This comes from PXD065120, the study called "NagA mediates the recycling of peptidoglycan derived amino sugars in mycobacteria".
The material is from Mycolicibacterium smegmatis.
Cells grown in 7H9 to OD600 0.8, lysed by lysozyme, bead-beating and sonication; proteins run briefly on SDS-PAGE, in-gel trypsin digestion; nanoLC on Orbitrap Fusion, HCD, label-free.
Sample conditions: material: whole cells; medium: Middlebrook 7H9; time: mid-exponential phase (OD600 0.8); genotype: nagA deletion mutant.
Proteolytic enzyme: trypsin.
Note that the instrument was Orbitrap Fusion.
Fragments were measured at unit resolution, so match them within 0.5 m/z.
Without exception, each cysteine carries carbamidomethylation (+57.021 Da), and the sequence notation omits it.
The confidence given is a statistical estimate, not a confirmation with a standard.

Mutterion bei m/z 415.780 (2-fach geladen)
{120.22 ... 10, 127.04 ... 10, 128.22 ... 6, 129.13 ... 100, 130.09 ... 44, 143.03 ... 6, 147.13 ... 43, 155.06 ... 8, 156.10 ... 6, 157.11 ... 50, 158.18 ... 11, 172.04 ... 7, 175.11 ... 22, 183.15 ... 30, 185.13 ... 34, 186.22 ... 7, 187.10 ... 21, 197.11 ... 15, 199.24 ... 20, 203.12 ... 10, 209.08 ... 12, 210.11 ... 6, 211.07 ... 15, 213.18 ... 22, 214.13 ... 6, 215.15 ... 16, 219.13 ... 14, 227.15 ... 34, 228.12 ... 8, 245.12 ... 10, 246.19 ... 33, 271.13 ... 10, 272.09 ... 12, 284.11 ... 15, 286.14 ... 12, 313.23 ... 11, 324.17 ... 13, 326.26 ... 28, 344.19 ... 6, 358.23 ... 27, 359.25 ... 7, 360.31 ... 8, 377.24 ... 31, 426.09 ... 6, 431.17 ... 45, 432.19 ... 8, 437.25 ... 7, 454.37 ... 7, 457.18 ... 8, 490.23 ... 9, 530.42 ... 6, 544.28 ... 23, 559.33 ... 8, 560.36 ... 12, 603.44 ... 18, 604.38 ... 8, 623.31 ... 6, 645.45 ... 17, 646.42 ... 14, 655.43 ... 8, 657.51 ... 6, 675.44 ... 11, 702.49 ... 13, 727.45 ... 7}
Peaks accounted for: y1-H2O at 129.13, y1 at 147.13, b2-NH3 at 211.07, y2 at 246.19, a3 at 313.23, b3-NH3 at 324.17, y3 at 377.24, b4-NH3 at 437.25, b4 at 454.37, y4 at 490.23, y5 at 603.44, y5 iso1 at 604.38, y6 at 702.49
Ranked matches:
1) KVLIMVK (prob. 0.99)
Bond coverage: 6 of 6 | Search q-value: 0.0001 | Protein's organism: Mycolicibacterium smegmatis | Neutral mass: 829.545 Da | Order taken from the database: none